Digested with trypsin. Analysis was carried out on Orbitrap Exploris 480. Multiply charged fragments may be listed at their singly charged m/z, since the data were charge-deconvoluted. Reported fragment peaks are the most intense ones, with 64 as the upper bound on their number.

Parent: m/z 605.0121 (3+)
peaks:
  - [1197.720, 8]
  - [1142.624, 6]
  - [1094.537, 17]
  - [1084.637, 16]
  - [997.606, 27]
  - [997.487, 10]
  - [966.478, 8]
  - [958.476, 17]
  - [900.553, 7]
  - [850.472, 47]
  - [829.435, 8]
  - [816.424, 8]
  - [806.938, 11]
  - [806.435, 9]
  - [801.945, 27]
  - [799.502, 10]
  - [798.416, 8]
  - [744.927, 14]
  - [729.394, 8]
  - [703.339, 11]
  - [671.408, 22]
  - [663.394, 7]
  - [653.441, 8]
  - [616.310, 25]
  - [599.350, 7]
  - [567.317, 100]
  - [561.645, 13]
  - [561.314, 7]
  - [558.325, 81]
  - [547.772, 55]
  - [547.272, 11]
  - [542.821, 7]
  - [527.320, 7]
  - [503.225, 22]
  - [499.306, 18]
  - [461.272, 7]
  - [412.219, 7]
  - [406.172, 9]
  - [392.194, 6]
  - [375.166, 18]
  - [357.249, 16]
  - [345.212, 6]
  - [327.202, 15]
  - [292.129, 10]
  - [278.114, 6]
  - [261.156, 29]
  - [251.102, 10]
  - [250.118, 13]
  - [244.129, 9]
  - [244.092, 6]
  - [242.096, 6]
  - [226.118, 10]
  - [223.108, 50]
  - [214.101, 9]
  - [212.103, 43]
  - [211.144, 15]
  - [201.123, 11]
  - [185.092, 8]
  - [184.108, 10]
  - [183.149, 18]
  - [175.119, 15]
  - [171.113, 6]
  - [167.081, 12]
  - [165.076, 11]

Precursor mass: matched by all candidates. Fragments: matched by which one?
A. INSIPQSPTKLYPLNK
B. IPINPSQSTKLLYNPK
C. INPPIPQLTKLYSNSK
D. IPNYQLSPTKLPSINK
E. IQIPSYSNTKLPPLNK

(D)

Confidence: almost certain
Fragment matches: 261.156 [y2+]; 461.272 [y4+]; 558.325 [y5+]; 671.408 [y6+]; 799.502 [y7+]; 900.553 [y8+]; 997.606 [y9+]; 499.306 [y9++]; 1084.637 [y10+]; 542.821 [y10++]; 1197.720 [y11+]; 663.394 [y12++]; 744.927 [y13++]; 801.945 [y14++]; 850.472 [y15++]; 567.317 [y15+++]; 211.144 [b2+]; 616.310 [b5+]; 729.394 [b6+]; 816.424 [b7+]; 1142.624 [b10+]; 244.129 [y2-NH3+]; 327.202 [y6-H2O++]; 798.416 [b7-H2O+]; 183.149 [a2+]; 167.081 [int. SP-H2O]; 184.108 [int. PN-CO]; 185.092 [int. SP]; 201.123 [int. LS]; 212.103 [int. PN]; 250.118 [int. NY-CO]; 278.114 [int. NY]; 292.129 [int. YQ]; 375.166 [int. PNY]; 406.172 [int. NYQ]; 412.219 [int. PSIN]; 503.225 [int. PNYQ]; 703.339 [int. PNYQLS]